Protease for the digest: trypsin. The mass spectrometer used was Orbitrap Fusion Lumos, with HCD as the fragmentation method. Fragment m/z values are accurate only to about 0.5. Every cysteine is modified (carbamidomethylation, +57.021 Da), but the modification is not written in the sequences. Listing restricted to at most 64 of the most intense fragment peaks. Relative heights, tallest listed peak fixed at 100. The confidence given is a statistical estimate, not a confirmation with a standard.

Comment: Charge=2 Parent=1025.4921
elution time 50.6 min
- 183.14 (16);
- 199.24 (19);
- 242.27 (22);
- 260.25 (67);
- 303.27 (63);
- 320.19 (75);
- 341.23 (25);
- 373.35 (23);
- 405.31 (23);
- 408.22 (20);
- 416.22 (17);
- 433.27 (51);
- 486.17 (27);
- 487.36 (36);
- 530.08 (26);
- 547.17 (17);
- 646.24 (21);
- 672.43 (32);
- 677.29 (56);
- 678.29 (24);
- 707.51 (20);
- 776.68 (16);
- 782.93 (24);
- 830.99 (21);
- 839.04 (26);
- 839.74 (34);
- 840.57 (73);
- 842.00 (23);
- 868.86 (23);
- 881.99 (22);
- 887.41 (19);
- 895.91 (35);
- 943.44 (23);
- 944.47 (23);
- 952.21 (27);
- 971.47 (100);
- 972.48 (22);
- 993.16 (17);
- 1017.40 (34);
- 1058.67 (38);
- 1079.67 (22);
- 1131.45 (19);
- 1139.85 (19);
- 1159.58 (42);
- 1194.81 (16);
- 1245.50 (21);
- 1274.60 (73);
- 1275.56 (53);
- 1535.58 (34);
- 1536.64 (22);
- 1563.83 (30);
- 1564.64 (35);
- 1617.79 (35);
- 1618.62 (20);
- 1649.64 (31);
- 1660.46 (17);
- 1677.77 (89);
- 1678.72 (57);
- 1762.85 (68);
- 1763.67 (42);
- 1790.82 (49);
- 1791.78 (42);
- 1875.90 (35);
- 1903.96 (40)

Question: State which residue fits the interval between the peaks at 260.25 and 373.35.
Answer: The gap equals 113.10 and corresponds to leucine or isoleucine (L/I), which has a residue mass of 113.08.

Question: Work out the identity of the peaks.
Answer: 260.25 y2, 373.35 y3, 487.36 y4, 1079.67 y9, 1617.79 y13, 320.19 b2, 433.27 b3, 677.29 b5, 840.57 b6, 971.47 b7, 1058.67 b8, 530.08 b8++, 1159.58 b9, 1274.60 b10, 1563.83 b12, 1677.77 b13, 1790.82 b14, 895.91 b14++, 1903.96 b15, 242.27 y2-H2O, 303.27 b2-NH3, 416.22 b3-NH3, 405.31 a3, 943.44 a7 or b15-H2O++, 678.29 b5 isotope, 972.48 b7 isotope, 1275.56 b10 isotope, 1564.64 b12 isotope, 1618.62 y13 isotope, 1678.72 b13 isotope, 1791.78 b14 isotope

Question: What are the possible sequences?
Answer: YRIPFYMSTDCENLLK [0.99]